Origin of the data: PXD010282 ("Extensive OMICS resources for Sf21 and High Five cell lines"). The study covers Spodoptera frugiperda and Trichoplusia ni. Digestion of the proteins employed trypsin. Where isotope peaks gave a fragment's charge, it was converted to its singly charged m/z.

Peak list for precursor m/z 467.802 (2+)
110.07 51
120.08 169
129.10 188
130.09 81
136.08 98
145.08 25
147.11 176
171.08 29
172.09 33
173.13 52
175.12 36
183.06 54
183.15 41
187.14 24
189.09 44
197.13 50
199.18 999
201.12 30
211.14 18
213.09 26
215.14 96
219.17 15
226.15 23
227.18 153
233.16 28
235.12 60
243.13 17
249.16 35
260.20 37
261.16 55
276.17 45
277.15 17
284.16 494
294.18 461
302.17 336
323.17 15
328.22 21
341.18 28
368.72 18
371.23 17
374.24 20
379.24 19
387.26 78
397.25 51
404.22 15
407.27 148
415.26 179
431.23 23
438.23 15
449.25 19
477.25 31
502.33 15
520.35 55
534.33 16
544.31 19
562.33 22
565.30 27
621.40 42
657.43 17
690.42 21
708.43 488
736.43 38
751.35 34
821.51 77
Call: LISTLIFK
Conf.: confident
Modified residues: none; Share of listed intensity explained: 83%; Bonds covered: 7 of 7; From protein: Exportin-1 (LOC118265323, A0A0S2MU13); Residues: 241-248; Species: Spodoptera frugiperda; Stretches of unproven order: none
Peak identities:
m/z 199.18: a2+
m/z 284.16: internal IST-H2O
m/z 708.43: y6+
m/z 294.18: y2+
m/z 302.17: internal IST
m/z 129.10: y1-H2O+
m/z 415.26: b4+
m/z 147.11: y1+
m/z 120.08: imm(F)
m/z 227.18: b2+
m/z 407.27: y3+
m/z 215.14: internal TL
m/z 130.09: y1-NH3+
m/z 387.26: a4+
m/z 821.51: y7+
m/z 261.16: internal IF
m/z 520.35: y4+
m/z 173.13: internal IS-CO
m/z 397.25: b4-H2O+
m/z 197.13: internal TL-H2O
m/z 276.17: y2-H2O+
m/z 189.09: internal ST
m/z 621.40: y5+
m/z 201.12: internal IS
m/z 171.08: internal ST-H2O
m/z 233.16: internal IF-CO
m/z 187.14: internal TL-CO
m/z 690.42: y6-H2O+
m/z 328.22: internal TLI
m/z 374.24: internal LIF
m/z 277.15: y2-NH3+